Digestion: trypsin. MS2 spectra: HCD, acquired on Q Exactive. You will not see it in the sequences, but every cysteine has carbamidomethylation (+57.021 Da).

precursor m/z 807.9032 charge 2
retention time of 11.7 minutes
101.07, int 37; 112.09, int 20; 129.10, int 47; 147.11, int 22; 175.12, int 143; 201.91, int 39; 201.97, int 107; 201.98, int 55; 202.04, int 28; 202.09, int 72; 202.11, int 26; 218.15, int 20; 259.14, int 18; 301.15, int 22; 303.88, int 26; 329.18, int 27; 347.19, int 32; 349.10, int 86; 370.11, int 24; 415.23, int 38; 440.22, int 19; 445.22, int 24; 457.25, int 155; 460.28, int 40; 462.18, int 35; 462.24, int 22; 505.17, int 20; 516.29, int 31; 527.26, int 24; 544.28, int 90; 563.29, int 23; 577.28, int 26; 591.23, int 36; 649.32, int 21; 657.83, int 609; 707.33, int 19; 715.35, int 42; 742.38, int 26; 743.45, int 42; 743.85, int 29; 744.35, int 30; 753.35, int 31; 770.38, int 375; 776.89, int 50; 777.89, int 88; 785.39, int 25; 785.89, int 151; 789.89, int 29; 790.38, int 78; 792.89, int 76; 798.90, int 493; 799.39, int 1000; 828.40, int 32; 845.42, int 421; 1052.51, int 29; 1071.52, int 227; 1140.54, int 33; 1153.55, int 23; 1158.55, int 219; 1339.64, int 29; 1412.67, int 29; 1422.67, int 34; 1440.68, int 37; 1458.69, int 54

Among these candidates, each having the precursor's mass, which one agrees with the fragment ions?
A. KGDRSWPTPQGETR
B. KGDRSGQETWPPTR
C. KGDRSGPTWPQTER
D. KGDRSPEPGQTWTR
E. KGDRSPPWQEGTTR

D, that is, KGDRSPEPGQTWTR.

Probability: 0.99
Assigned peaks: 101.07 (immonium Q) | 112.09 (immonium R-NH3) | 175.12 (y1) | 259.14 (y2-NH3) | 301.15 (b3) | 440.22 (b4-NH3) | 445.22 (y3-NH3) | 457.25 (b4) | 462.24 (y3) | 516.29 (a5) | 527.26 (b5-NH3) | 544.28 (b5) | 563.29 (y4) | 577.28 (b11²⁺) | 649.32 (y11-NH3²⁺) | 657.83 (y11²⁺) | 715.35 (y12²⁺) | 742.38 (a7) | 743.85 (y13²⁺) | 744.35 (y13²⁺+i) | 753.35 (b7-NH3) | 770.38 (b7) | 798.90 (precursor-H2O²⁺) | 799.39 (precursor-NH3²⁺) | 828.40 (y7-NH3) | 845.42 (y7) | 1052.51 (b10) | 1071.52 (y9) | 1140.54 (y10-H2O) | 1153.55 (b11) | 1158.55 (y10) | 1339.64 (b12) | 1422.67 (b13-H2O) | 1440.68 (b13)